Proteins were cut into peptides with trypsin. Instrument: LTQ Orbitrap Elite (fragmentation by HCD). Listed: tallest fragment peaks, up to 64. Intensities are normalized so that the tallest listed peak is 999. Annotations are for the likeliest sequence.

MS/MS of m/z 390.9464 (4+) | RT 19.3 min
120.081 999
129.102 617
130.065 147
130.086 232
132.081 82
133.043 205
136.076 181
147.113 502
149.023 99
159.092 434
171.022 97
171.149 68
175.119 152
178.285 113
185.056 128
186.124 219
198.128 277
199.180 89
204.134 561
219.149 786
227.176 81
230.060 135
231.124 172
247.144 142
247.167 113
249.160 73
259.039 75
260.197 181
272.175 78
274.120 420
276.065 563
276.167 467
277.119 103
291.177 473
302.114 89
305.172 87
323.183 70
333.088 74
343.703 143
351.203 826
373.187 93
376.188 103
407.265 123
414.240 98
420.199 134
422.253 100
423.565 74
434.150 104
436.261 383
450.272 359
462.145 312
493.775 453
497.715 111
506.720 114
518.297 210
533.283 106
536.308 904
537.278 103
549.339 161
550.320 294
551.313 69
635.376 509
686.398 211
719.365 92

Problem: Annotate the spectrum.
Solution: 147.113 y1 +K, 204.134 y2 +G, 351.203 y3 +F, 450.272 y4 +V, 549.339 y5 +V, 686.398 y6 +H, 343.703 y6++, 436.261 y8++ +GK, 291.177 y8+++, 493.775 y9++ +D, 550.320 y10++ +L, 276.065 b2 +C(cam)D, 462.145 b3 +W, 506.720 b8++, 129.102 y1-H2O, 130.086 y1-NH3, 186.124 y2-H2O, 497.715 b8-H2O++, 133.043 a1, 434.150 a3, 219.149 VF-CO internal, 247.144 VF internal, 274.120 DW-CO internal, 302.114 DW internal, 323.183 GKH internal, 422.253 GKHV internal, 120.081 F immonium, 159.092 W immonium

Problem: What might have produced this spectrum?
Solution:
* C(cam)DWLDGKHVVFGK (secure)

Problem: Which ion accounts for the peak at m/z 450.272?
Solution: mz=450.272; ion=y4; description=the last 4 residues (VFGK), charge 1+

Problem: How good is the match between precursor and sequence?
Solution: That is an error of +0.6 ppm, since the calculated m/z is 390.9461.